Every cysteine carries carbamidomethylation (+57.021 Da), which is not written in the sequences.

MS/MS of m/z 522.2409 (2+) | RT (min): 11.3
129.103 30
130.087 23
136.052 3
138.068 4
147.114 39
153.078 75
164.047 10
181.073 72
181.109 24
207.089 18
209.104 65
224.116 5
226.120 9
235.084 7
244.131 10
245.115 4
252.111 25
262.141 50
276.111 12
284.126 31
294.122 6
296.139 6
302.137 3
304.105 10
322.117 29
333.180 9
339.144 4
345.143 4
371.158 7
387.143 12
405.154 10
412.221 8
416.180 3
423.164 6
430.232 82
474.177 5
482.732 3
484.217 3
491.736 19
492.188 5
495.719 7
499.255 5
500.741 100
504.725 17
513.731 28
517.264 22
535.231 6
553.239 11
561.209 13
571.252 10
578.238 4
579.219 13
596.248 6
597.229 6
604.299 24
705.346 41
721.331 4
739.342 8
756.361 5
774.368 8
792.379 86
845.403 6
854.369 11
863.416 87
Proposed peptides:
1. [+43.0058]-HASTSSPADK	highly likely
Chemical formula: C41H66N14O18
Mass error: -0.7 ppm
Bond coverage: 9 of 9
Measured neutral mass: 1042.467 Da
Marked peaks: 147.11 (y(1) +K) | 262.14 (y(2) +D) | 333.18 (y(3) +A) | 430.23 (y(4) +P) | 517.26 (y(5) +S) | 604.30 (y(6) +S) | 705.35 (y(7) +T) | 792.38 (y(8) +S) | 863.42 (y(9) +A) | 181.07 (b(1) +[+43.0058]-H) | 252.11 (b(2) +A) | 339.14 (b(3) +S) | 129.10 (y(1)-18) | 130.09 (y(1)-17) | 244.13 (y(2)-18) | 245.12 (y(2)-17) | 412.22 (y(4)-18) | 499.26 (y(5)-18) | 774.37 (y(8)-18) | 845.40 (y(9)-18) | 596.25 (b(6)-18) | 153.08 (a(1)) | 224.12 (a(2)) | 513.73 (prec-17^2) | 284.13 (int(PAD)) | 371.16 (int(SPAD))

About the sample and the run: The protease here was trypsin. Fragmentation by HCD; spectra measured on Orbitrap Exploris 480.